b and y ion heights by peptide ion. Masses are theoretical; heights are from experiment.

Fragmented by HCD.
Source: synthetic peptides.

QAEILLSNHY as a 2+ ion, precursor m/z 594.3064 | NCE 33
200.103 (32) (b2), 319.140 (67) (y2), 329.146 (38) (b3), 373.695 (1) (y6^2), 430.237 (1) (y7^2),
433.183 (24) (y3), 442.230 (9) (b4), 494.759 (18) (y8^2), 503.769 (13) (b9^2), 520.215 (74) (y4),
555.314 (3) (b5), 633.299 (99) (y5), 746.383 (100) (y6), 859.467 (33) (y7), 988.510 (35) (y8),
1059.547 (10) (y9)

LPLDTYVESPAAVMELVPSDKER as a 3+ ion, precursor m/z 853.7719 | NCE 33
175.119 (7) (y1), 211.144 (11) (b2), 304.162 (1) (y2), 324.228 (2) (b3), 366.188 (14) (y6^2),
415.722 (3) (y7^2), 432.257 (11) (y3), 439.255 (5) (b4), 472.264 (1) (y8^2), 536.785 (1) (y9^2),
540.303 (3) (b5), 547.283 (2) (y4), 602.306 (4) (y10^2), 634.315 (4) (y5), 651.840 (1) (y11^2),
687.358 (1) (y12^2), 703.366 (5) (b6), 731.368 (100) (y6), 771.403 (5) (y14^2), 802.435 (5) (b7),
814.919 (3) (y15^2), 830.437 (26) (y7), 879.441 (3) (y16^2), 928.975 (3) (y17^2), 931.477 (7) (b8),
943.521 (18) (y8), 1010.506 (2) (y18^2), 1018.509 (9) (b9), 1072.563 (16) (y9), 1118.544 (3) (y20^2),
1186.599 (8) (b11), 1203.604 (20) (y10), 1257.636 (14) (b12), 1302.672 (6) (y11), 1356.705 (5) (b13),
1373.709 (3) (y12), 1444.746 (1) (y13), 1541.799 (3) (y14), 1628.831 (1) (y15)

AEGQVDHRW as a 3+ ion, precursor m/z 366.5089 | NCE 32
201.087 (10) (b2), 205.097 (3) (y1), 249.632 (9) (y3^2), 307.146 (9) (y4^2), 356.680 (6) (y5^2),
361.198 (15) (y2), 420.709 (3) (y6^2), 449.220 (10) (y7^2), 485.235 (2) (b5), 498.257 (100) (y3),
513.741 (2) (y8^2), 613.284 (45) (y4), 712.353 (38) (y5), 840.411 (4) (y6), 897.433 (2) (y7)

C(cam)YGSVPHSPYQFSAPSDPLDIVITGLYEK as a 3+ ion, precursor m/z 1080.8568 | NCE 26
324.101 (6) (b2), 609.324 (18) (y5), 638.774 (6) (b11^2), 680.890 (8) (y12^2), 710.372 (32) (y6),
712.309 (17) (b12^2), 755.825 (8) (b13^2), 791.343 (10) (b14^2), 823.456 (37) (y7), 830.446 (100) (y15^2),
865.964 (10) (y16^2), 888.367 (10) (b8), 922.524 (27) (y8), 940.899 (7) (b17^2), 1035.609 (19) (y9),
1148.483 (9) (b10), 1150.635 (9) (y10), 1337.674 (22) (y24^2), 1360.772 (55) (y12), 1475.799 (9) (y13),
1510.642 (7) (b13), 1581.679 (39) (b14), 1659.884 (60) (y15)

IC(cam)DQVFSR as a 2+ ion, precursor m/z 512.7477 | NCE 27
175.119 (3) (y1), 262.151 (8) (y2), 274.122 (27) (b2), 389.149 (6) (b3), 409.219 (23) (y3),
456.206 (36) (y7^2), 508.288 (15) (y4), 517.208 (4) (b4), 616.276 (2) (b5), 636.346 (23) (y5),
751.373 (100) (y6), 763.344 (1) (b6), 911.404 (70) (y7)

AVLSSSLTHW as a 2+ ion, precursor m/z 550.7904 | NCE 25
171.113 (58) (b2), 205.097 (13) (y1), 284.197 (21) (b3), 342.156 (9) (y2), 371.229 (8) (b4),
443.204 (7) (y3), 465.738 (23) (y8^2), 515.272 (2) (y9^2), 556.288 (6) (y4), 643.320 (17) (y5),
730.352 (44) (y6), 817.384 (84) (y7), 896.484 (5) (b9), 930.468 (100) (y8)

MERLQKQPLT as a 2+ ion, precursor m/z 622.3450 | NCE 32
120.066 (8) (y1), 233.150 (10) (y2), 330.202 (37) (y3), 417.191 (7) (b3), 457.747 (33) (b7^2),
506.274 (24) (b8^2), 530.276 (8) (b4), 562.816 (28) (b9^2), 658.334 (27) (b5), 786.429 (47) (b6),
914.488 (100) (b7)

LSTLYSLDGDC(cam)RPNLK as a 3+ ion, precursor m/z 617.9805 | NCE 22
147.113 (7) (y1), 201.123 (27) (b2), 302.171 (10) (b3), 394.216 (5) (y6^2), 480.240 (11) (y8^2),
537.753 (4) (y9^2), 594.296 (15) (y10^2), 637.812 (50) (y11^2), 719.343 (100) (y12^2), 775.885 (37) (y13^2),
826.409 (61) (y14^2), 869.925 (40) (y15^2), 959.473 (18) (y8)

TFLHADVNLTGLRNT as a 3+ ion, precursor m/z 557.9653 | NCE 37
120.066 (2) (y1), 249.123 (11) (b2), 252.150 (1) (y4^2), 343.169 (3) (b6^2), 362.207 (1) (b3),
390.210 (9) (y3), 449.725 (1) (b8^2), 499.266 (13) (b4), 503.294 (12) (y4), 560.315 (100) (y5),
570.303 (14) (b5), 585.301 (1) (b11^2), 661.363 (68) (y6), 685.330 (32) (b6), 774.447 (11) (y7),
784.399 (21) (b7), 888.490 (2) (y8), 898.442 (31) (b8), 1011.526 (2) (b9)

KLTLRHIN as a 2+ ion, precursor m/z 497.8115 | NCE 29
133.061 (40) (y1), 242.186 (23) (b2), 375.243 (22) (b6^2), 431.785 (96) (b7^2), 433.764 (18) (y7^2),
539.305 (11) (y4), 652.389 (10) (y5), 753.437 (100) (y6), 866.521 (52) (y7)

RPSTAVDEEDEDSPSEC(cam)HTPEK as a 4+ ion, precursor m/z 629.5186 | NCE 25
147.113 (3) (y1), 306.677 (9) (b6^2), 364.190 (13) (b7^2), 373.208 (5) (y3), 428.712 (12) (b8^2),
442.241 (3) (b4), 493.233 (12) (b9^2), 510.872 (3) (y13^3), 513.278 (56) (b5), 542.740 (18) (y9^2),
550.746 (11) (b10^2), 586.256 (20) (y10^2), 612.346 (48) (b6), 643.770 (36) (y11^2), 708.291 (24) (y12^2),
727.373 (27) (b7), 765.804 (100) (y13^2), 830.326 (44) (y14^2), 856.416 (26) (b8), 894.847 (21) (y15^2),
952.360 (30) (y16^2), 1084.473 (9) (y9)

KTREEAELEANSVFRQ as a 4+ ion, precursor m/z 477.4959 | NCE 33
147.076 (9) (y1), 225.627 (3) (y3^2), 275.161 (2) (y4^2), 303.178 (8) (y2), 322.672 (1) (b5^2),
358.190 (1) (b6^2), 386.251 (1) (b3), 422.712 (11) (b7^2), 450.246 (100) (y3), 453.556 (2) (b12^3),
479.254 (24) (b8^2), 532.280 (1) (y9^2), 543.775 (28) (b9^2), 549.314 (16) (y4), 579.293 (21) (b10^2),
587.636 (1) (b15^3), 636.346 (19) (y5), 644.336 (2) (b5), 679.831 (4) (b12^2), 715.373 (2) (b6),
750.389 (3) (y6), 844.416 (6) (b7), 957.500 (3) (b8), 1086.543 (2) (b9), 1157.580 (1) (b10)

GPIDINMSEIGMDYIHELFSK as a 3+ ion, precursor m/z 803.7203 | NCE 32
147.113 (9) (y1), 155.081 (100) (b2), 234.145 (19) (y2), 268.166 (12) (b3), 380.703 (4) (y6^2),
381.213 (17) (y3), 383.193 (45) (b4), 494.297 (11) (y4), 496.277 (12) (b5), 610.320 (3) (b6),
623.340 (15) (y5), 670.321 (8) (y11^2), 726.863 (8) (y12^2), 741.360 (3) (b7), 760.399 (35) (y6),
791.385 (2) (y13^2), 834.901 (7) (y14^2), 873.483 (11) (y7), 900.421 (4) (y15^2), 957.435 (8) (b9),
957.442 (8) (y16^2), 958.432 (20) (b17^2), 1036.546 (13) (y8), 1151.573 (14) (y9), 1282.614 (9) (y10),
1339.635 (38) (y11), 1452.719 (13) (y12), 1581.762 (4) (y13), 1668.794 (4) (y14)